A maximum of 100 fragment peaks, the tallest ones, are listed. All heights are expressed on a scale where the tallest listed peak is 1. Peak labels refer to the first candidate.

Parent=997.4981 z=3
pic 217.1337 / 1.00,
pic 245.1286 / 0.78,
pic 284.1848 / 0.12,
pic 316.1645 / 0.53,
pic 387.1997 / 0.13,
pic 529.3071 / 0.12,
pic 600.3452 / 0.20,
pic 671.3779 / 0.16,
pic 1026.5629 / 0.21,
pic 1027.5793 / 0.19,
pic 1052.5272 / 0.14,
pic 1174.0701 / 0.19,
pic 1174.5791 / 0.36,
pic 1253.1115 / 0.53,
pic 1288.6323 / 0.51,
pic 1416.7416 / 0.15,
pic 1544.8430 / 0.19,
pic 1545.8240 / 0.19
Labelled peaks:
* 529.3071 = y5
* 600.3452 = y6 +A
* 671.3779 = y7 +A
* 1026.5629 = y10 +NQL
* 1416.7416 = y13 +DFK
* 1544.8430 = y14 +Q
* 1052.5272 = y19^2
* 1174.0701 = y21^2 +GW
* 1253.1115 = y23^2 +GT
* 1288.6323 = y24^2 +A
* 217.1337 = PF-CO internal
* 245.1286 = PF internal
* 316.1645 = APF internal
* 387.1997 = APFA internal
* 1174.5791 = y21^2 13C
Best hit: VAPFAGTGWDAEMIQDFKNQLAASGPLR
P(correct): 90%
Chemical formula: C134H204N36O40S; Monoisotopic mass: 2989.4756 Da; Matched intensity: 91%; From protein: DAGKc domain-containing protein (MXAN_7193, Q1CWB7); Residues: 139-166; Neutral mass: 2989.472 Da; Order not fixed by the main ion series: V1-F4, G6-T7, G8-W9, D10-I14, D16-K18, N19-L21, S24-R28

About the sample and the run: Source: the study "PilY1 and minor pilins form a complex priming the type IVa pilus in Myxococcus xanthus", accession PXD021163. Taxonomy: Myxococcus xanthus DK 1622. The sample: strain: DK1622 derivative. Proteolysis was carried out with trypsin. MS/MS acquired on Q Exactive.